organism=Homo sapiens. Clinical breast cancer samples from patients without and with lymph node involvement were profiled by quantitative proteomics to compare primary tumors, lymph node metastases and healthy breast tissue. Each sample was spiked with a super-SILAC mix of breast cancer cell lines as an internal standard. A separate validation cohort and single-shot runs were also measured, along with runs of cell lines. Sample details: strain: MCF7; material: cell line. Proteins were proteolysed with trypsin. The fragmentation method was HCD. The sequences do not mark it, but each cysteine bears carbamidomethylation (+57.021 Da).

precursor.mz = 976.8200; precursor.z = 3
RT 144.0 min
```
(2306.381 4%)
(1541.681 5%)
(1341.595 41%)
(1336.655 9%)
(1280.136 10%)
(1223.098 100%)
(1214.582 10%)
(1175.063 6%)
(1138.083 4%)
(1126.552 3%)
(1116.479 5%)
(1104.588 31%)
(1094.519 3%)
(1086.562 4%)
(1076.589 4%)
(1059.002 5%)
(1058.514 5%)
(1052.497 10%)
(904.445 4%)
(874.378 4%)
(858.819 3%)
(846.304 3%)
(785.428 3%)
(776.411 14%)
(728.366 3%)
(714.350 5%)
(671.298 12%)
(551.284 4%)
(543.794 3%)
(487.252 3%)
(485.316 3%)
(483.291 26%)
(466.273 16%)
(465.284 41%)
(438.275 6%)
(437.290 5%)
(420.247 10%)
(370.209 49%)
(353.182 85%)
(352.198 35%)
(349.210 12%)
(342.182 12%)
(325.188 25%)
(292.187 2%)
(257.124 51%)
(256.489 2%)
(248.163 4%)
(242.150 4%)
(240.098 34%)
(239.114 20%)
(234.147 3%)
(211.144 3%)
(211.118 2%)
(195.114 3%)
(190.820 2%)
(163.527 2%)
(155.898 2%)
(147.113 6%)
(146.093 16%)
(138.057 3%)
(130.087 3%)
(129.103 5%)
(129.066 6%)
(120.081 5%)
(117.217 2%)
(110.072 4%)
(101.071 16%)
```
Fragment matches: 147.113 y(1)+, 248.163 y(2)+, 349.210 y(3)+, 420.247 y(4)+, 551.284 y(5)+, 714.350 y(6)+, 874.378 y(7)+, 1116.479 y(9)+, 1341.595 y(11)+, 671.298 y(11)++, 1541.681 y(13)+, 1052.497 y(18)++, 1223.098 y(21)++, 257.124 b(2)+, 370.209 b(3)+, 483.291 b(4)+, 129.103 y(1)-H2O+, 130.087 y(1)-NH3+, 1214.582 y(21)-NH3++, 239.114 b(2)-H2O+, 240.098 b(2)-NH3+, 352.198 b(3)-H2O+, 353.182 b(3)-NH3+, 465.284 b(4)-H2O+, 466.273 b(4)-NH3+, 1104.588 b(10)-NH3+, 785.428 b(14)-NH3++, 101.071 a(1)+, 195.114 PP internal, 211.144 LP internal, 242.150 QL internal, 342.182 PPF internal, 110.072 immonium H, 120.081 immonium F
Ranked matches: {"QQLLPPFPSLHQSLPQNQCYMATTK selected as M+1": 0.75, "QQLLPPFPSLHQ(deam)SLPQNQCYMATTK": 0.15}
Source protein: Histone-lysine N-methyltransferase EHMT1 (EHMT1, Q9H9B1)
Position in protein: 247-271
Taxon: Homo sapiens